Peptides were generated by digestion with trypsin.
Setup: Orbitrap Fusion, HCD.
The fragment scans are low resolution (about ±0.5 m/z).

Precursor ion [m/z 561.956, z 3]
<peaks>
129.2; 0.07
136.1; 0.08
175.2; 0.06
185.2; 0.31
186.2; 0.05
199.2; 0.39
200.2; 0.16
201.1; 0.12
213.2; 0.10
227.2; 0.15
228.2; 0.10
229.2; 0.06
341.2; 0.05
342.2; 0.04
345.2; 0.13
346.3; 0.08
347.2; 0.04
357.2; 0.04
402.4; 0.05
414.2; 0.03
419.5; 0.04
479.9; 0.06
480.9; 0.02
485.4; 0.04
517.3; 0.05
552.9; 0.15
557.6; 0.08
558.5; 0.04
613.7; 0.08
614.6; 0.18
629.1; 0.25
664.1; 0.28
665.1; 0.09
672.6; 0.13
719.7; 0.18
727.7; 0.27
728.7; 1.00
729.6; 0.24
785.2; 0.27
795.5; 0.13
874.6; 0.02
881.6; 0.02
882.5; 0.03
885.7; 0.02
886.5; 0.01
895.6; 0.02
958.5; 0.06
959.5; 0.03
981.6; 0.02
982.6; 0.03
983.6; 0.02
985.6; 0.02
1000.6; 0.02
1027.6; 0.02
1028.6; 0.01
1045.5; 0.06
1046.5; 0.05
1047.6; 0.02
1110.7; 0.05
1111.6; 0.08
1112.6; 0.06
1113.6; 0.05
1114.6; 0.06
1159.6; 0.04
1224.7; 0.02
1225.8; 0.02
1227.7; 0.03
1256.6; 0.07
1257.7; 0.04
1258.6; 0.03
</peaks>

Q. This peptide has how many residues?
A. Peptide length = 16 residues.

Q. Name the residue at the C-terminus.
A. Lysine, i.e. K.

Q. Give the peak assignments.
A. 341.2 (y3 +PPK); 357.2 (y7^2); 414.2 (y8^2 +N); 1027.6 (y10 +TV); 1114.6 (y11 +S); 1227.7 (y12 +L); 614.6 (y12^2); 728.7 (y14^2 +DN); 1256.6 (b12); 629.1 (b12^2); 672.6 (b13^2 +S); 129.2 (y1-H2O); 227.2 (y2-NH3); 1028.6 (y10 13C); 1257.7 (b12 13C)

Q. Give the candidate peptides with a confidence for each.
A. INDNLSTVNEGVSPPK
Chance of being right: 0.98
Alternatives: none close

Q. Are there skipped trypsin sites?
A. Missed sites: 0.

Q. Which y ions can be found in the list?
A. y3, y7, y8, y10, y11, y12 and y14.

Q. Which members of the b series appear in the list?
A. b12 and b13.

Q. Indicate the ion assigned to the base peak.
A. The ion observed at m/z 728.7 is y14^2. It represents the last 14 residues (DNLSTVNEGVSPPK), charge 2+.